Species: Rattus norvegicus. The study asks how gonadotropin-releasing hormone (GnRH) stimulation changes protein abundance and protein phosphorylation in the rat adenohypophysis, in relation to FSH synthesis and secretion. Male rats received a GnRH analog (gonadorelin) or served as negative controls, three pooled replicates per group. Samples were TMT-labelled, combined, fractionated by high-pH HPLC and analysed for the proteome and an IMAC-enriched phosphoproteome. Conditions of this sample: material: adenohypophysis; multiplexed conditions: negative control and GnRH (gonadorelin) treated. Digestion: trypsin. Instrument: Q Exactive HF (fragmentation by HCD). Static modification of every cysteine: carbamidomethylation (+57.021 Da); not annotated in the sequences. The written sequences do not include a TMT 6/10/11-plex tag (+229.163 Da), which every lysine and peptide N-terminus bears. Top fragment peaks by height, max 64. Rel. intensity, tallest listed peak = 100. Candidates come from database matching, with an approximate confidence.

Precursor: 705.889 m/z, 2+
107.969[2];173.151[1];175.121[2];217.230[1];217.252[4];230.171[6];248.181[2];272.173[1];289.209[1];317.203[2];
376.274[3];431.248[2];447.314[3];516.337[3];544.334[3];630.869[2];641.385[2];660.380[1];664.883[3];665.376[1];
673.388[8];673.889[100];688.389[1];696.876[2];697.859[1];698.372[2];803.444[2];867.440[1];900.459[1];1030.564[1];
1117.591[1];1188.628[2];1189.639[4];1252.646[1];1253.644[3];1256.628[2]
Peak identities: [(376.274, "y1"), (447.314, "y2"), (867.440, "y6"), (317.203, "b1"), (431.248, "b3"), (544.334, "b4"), (688.389, "b6"), (803.444, "y6-64"), (900.459, "b8-64"), (289.209, "a1"), (516.337, "a4"), (673.889, "precursor-64^2"), (696.876, "precursor-18^2"), (230.171, "whole tag")]
Assignment: SGGIGSM[Oxidation]EAK
Probability: 85%
Elemental formula: C53[13C]8H105N13[15N]2O20S | Theoretical neutral mass: 1409.7590 Da | Explained intensity: 73% | Source protein: Phosphoribosylformylglycinamidine synthase (Pfas, D4AB17) | Location: 427-436 | Taxon: Rattus norvegicus | Observed mass: 1409.763 Da | Cleavage: one end was not made by the enzyme | Residues whose order the peaks leave open: G5-S6, M7-E8